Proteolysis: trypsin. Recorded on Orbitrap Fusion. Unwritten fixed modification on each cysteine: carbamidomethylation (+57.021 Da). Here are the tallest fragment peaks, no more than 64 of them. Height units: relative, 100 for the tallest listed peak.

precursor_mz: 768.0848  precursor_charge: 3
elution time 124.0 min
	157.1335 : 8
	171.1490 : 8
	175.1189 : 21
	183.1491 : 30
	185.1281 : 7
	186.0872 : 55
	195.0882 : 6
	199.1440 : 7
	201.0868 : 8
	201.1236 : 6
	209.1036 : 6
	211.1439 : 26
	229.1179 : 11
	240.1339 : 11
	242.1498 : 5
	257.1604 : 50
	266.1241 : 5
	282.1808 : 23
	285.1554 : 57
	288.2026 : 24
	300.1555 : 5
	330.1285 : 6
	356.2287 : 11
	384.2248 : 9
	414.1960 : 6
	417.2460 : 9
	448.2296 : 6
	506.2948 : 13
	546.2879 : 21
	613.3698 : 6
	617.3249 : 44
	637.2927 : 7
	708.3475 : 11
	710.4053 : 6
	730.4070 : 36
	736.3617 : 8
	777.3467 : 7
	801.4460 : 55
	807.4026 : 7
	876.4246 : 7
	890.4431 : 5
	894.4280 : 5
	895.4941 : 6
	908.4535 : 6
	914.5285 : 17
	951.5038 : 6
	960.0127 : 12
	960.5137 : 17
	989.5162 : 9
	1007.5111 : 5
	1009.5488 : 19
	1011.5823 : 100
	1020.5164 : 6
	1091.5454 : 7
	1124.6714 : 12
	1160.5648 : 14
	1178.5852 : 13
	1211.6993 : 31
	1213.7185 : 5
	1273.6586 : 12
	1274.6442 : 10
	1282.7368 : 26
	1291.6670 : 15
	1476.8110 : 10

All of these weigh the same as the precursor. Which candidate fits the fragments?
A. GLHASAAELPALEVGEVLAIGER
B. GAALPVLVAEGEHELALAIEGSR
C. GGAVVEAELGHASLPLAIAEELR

C; GGAVVEAELGHASLPLAIAEELR. Matching the b and y ions to the spectrum gives 1 for A, 1 for B and 25 for C.

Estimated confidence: almost certain, 99%
Interpreted peaks: 157.1335 internal-LA-CO | 171.1490 internal-VV-CO | 175.1189 y1 | 183.1491 internal-LP-CO | 185.1281 internal-LA | 186.0872 b3 | 195.0882 internal-GH | 199.1440 internal-VV | 201.0868 internal-EA | 201.1236 internal-SL | 209.1036 internal-HA | 211.1439 internal-LP | 229.1179 internal-VE | 257.1604 a4 | 266.1241 internal-GHA | 282.1808 internal-PLA | 285.1554 b4 | 288.2026 y2 | 300.1555 internal-VEA | 330.1285 internal-EAE | 356.2287 a5 | 384.2248 b5 | 417.2460 y3 | 506.2948 y9++ | 546.2879 y4 | 617.3249 y5 | 710.4053 y13++ | 730.4070 y6 | 801.4460 y7 | 895.4941 y17++ | 914.5285 y8 | 951.5038 y18-NH3++ | 960.0127 y18++ | 960.5137 y18++ iso1 | 1009.5488 y19++ | 1011.5823 y9 | 1020.5164 b11 | 1091.5454 b12 | 1124.6714 y10 | 1160.5648 b13-H2O | 1178.5852 b13 | 1211.6993 y11 | 1273.6586 b14-H2O | 1282.7368 y12 | 1291.6670 b14 | 1476.8110 y14